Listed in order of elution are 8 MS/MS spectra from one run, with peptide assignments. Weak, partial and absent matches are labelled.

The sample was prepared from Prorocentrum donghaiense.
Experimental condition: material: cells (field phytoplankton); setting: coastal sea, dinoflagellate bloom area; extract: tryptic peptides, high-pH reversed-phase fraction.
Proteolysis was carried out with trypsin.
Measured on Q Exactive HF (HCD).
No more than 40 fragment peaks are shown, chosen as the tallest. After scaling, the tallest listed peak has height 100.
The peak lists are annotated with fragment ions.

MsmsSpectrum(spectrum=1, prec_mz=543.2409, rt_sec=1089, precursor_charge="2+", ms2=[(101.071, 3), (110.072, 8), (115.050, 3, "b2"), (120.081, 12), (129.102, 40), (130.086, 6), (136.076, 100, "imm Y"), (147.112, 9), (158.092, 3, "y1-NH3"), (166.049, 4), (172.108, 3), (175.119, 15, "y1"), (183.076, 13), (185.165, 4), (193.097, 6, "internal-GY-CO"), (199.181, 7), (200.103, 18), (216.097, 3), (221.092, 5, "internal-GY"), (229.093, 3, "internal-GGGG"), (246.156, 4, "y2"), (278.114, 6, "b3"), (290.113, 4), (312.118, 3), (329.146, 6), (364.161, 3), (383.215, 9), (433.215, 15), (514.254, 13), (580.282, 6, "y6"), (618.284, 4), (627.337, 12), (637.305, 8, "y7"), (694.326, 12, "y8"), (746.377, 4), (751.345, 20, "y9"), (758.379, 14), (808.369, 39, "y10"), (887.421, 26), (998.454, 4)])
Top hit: GGYGGGGGGYGAR (secure, 99%)
Error: -1.3 ppm
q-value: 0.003

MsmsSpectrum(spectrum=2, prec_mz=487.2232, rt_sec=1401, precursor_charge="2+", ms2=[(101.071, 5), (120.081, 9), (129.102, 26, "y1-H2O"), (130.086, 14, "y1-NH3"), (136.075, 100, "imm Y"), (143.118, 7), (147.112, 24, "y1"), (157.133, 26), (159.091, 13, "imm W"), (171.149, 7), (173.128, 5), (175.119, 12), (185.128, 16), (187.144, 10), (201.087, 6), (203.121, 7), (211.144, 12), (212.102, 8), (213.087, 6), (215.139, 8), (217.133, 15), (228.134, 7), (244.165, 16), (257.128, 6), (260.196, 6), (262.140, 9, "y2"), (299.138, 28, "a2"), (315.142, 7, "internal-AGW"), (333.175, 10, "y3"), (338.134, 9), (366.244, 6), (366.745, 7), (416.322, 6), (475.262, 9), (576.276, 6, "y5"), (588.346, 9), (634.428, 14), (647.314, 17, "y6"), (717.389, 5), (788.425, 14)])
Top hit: YYAGWADK (probable, 90%)
Error: -2.3 ppm
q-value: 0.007

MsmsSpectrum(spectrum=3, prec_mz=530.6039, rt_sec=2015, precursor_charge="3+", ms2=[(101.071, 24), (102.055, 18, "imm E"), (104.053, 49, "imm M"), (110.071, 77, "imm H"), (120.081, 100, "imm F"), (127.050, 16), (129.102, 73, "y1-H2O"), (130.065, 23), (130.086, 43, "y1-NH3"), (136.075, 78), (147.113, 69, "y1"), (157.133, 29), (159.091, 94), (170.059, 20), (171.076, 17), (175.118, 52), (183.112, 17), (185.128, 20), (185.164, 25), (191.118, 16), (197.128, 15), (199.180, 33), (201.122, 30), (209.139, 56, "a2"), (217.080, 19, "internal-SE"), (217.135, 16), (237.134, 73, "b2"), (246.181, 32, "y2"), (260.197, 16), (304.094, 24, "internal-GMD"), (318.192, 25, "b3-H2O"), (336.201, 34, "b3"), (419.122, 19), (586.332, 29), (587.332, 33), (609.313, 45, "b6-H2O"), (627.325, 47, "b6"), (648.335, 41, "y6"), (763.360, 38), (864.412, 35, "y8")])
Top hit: HVVFGSVSEGMDVVK (secure, 99%)
Error: -1.3 ppm
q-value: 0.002

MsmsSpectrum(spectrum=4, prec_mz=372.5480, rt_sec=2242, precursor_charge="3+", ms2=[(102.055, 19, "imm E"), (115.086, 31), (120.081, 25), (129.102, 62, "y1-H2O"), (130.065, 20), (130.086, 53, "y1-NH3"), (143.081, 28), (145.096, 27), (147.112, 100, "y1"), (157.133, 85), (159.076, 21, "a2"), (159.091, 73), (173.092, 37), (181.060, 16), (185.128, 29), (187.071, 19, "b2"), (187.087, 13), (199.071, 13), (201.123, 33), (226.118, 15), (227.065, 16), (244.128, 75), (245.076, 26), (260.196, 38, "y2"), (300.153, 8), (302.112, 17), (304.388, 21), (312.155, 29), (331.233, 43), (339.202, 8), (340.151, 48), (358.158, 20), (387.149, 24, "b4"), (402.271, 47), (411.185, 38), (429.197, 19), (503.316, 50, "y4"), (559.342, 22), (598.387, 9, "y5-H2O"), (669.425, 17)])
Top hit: GEEALLDKLK (probable, 90%)
Error: -1.1 ppm
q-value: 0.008

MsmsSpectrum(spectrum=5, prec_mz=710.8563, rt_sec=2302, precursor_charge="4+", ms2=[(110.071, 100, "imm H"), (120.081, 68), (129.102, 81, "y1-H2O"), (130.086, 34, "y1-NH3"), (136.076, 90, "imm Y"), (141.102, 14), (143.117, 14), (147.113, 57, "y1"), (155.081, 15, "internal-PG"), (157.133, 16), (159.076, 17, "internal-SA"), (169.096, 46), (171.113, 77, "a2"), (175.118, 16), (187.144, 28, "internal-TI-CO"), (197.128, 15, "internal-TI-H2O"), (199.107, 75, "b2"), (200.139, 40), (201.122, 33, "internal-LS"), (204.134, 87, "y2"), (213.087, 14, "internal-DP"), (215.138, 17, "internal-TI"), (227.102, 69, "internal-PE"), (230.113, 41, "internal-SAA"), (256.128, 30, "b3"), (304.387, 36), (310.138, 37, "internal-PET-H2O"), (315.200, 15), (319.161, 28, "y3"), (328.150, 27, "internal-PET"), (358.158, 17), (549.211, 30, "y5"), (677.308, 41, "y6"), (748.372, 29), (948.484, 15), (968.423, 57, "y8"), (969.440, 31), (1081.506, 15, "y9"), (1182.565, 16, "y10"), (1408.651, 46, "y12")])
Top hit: TPGINEHLSAAILDPETIYQKDDDGK (probable, 90%)
Error: +3.0 ppm
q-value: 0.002

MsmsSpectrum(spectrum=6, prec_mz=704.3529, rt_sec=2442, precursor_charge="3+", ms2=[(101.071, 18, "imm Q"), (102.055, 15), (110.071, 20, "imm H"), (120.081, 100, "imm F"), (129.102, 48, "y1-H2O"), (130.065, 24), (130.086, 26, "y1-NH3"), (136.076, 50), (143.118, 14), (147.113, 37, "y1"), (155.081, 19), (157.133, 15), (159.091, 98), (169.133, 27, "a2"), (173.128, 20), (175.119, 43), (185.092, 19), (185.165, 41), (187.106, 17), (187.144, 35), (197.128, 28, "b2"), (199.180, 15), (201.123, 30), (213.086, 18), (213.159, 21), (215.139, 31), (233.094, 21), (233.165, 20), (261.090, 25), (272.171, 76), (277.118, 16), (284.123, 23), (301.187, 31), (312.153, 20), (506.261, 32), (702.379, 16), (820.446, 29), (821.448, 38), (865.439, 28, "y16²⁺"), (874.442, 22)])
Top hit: VPGQPFANLSTLDAHDAMVK (uncertain, 50%)

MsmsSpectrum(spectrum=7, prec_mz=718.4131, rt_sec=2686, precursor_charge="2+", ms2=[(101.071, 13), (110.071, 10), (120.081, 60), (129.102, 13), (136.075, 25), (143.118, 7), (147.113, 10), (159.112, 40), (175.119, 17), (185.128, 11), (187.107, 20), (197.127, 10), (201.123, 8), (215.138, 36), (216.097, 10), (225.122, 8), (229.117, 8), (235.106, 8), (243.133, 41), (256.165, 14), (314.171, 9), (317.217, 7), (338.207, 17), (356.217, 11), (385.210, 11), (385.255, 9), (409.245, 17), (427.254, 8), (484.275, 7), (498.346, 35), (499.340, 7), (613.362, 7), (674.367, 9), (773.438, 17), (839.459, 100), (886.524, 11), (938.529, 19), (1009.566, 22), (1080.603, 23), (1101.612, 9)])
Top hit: unassigned

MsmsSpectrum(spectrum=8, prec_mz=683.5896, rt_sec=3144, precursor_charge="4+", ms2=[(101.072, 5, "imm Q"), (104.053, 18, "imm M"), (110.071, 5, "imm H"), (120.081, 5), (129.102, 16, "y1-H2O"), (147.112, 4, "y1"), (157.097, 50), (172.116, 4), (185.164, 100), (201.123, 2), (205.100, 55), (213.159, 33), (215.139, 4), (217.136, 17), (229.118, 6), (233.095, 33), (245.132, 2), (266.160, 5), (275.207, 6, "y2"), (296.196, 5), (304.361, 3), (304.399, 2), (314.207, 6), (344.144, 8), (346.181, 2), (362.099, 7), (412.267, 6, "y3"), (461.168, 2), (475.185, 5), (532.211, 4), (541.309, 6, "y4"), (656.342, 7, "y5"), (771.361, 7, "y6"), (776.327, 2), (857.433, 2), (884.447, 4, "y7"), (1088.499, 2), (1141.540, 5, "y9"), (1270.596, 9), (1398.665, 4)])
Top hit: VVSM[+15.9949]IENMVAMLKQEQLDDEHKK (outside chance, 35%); or VVSMIENMVAM[+15.9949]LKQEQLDDEHKK (outside chance, 30%); or VVSMIENM[+15.9949]VAMLKQEQLDDEHKK (outside chance, 25%)